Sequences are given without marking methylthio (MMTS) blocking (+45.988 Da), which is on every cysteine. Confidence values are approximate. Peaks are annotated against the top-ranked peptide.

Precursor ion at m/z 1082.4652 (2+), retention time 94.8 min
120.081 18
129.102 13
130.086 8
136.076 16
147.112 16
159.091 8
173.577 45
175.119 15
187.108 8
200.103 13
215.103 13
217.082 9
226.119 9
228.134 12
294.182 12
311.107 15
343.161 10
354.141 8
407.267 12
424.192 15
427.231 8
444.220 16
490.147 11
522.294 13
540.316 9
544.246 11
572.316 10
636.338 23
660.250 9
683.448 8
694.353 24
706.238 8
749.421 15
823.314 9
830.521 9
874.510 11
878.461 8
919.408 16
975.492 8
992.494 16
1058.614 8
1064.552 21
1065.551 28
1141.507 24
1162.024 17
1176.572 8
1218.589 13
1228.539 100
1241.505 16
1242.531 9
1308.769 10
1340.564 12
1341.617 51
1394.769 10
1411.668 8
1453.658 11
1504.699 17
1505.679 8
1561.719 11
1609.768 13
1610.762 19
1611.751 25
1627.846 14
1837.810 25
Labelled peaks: 147.112 [y1+] | 294.182 [y2+] | 407.267 [y3+] | 522.294 [y4+] | 636.338 [y5+] | 749.421 [y6+] | 878.461 [y7+] | 1141.507 [y9+] | 1228.539 [y10+] | 1341.617 [y11+] | 1504.699 [y12+] | 1561.719 [y13+] | 215.103 [b2+] | 660.250 [b7+] | 823.314 [b8+] | 129.102 [y1-H2O+] | 130.086 [y1-NH3+] | 975.492 [y8-NH3+] | 187.108 [a2+] | 217.082 [int(DT)] | 228.134 [int(LN)] | 343.161 [int(LND)] | 120.081 [immonium F] | 136.076 [immonium Y]
Sequences that fit:
1. VDTDGN(+0.98)GYISCNELNDLFK | fairly confident, 90%
Monoisotopic mass: 2162.9136 Da
Precursor error: +1.0 ppm
Protein: Plastin-2 (Lcp1, Q61233)
Residues: 21-39
Organism: Mus musculus
Neutral mass: 2162.916 Da
Order not fixed by the main ion series: V1-D2, T3-N6, C11-N12

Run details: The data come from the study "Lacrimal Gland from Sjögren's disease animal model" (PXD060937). Derived from Mus musculus. Experimental condition: material: lacrimal gland; strain: NOR/LtJ (NOD-derived); health: Sjögren's disease model (dry eye); time: 38 weeks of age; extract: urea lysate, S-Trap tryptic digest. The peptides result from digestion with trypsin. Mass spectrometer: Orbitrap Fusion ETD. Fragmentation method: HCD.